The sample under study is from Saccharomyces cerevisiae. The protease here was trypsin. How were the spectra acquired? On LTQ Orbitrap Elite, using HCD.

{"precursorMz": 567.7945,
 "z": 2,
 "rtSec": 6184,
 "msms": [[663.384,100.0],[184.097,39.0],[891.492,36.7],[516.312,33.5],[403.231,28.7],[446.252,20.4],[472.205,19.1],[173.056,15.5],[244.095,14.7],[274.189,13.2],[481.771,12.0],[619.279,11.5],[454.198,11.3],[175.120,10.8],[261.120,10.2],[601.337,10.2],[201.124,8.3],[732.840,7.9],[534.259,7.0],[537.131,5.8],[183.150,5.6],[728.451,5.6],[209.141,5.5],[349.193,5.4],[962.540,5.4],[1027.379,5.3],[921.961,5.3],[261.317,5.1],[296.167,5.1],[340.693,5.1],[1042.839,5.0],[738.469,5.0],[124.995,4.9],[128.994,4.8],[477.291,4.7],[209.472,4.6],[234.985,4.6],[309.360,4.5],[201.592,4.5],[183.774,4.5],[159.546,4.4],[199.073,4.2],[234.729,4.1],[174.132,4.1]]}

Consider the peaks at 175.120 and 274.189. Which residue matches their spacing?
The residue matching the gap of 99.069 is valine (V), residue mass 99.068.

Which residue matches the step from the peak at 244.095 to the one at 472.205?
A gap of 228.110 fits lysine (K) with succinylation, residue mass 228.111.

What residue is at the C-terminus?
R (arginine).

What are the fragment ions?
b2: 173.056
y1: 175.120
b3: 244.095
y2: 274.189
y3: 403.231
y6++: 446.252
b4-H2O: 454.198
b4: 472.205
y7++: 481.771
y4: 516.312
b5: 619.279
y5: 663.384
y6: 891.492
y7: 962.540

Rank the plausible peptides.
DGAK(+100.02)FIEVR
Estimated probability: 99%